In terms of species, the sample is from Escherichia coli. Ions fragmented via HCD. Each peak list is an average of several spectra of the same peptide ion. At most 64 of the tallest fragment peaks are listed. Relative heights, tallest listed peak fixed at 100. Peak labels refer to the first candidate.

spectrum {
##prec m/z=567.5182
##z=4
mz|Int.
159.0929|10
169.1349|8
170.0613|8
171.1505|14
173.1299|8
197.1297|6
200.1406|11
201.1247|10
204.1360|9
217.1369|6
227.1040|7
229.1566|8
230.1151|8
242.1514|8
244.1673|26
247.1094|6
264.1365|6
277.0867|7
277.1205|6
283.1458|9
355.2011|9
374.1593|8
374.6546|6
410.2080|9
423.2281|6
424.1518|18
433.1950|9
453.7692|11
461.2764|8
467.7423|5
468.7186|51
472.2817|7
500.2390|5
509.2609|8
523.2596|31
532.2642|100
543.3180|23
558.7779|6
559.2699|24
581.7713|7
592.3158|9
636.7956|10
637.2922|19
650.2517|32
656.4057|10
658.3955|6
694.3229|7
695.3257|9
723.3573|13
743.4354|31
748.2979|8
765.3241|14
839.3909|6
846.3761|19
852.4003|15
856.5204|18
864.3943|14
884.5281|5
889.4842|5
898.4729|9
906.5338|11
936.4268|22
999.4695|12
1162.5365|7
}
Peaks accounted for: 204.1360 y2; 461.2764 y4; 592.3158 y5; 723.3573 y6; 852.4003 y7; 999.4695 y8; 500.2390 y8++; 1162.5365 y9; 581.7713 y9++; 765.3241 b6; 864.3943 b7; 636.7956 y10-H2O++; 637.2922 y10-NH3++; 748.2979 b6-NH3; 374.1593 b6-H2O++; 374.6546 b6-NH3++; 846.3761 b7-H2O; 159.0929 immonium W
Putative IDs:
#1 WDKGYDVLQYFEMMKEGK	99%
Formula: C104H151N23O30S2 | Calculated monoisotopic mass: 2266.0439 Da | Matched intensity: 23% | Bonds covered: 9 of 17 | From protein: Formate dehydrogenase-O major subunit (fdoG, P32176) | Protein positions: 531-548 | Organism: Escherichia coli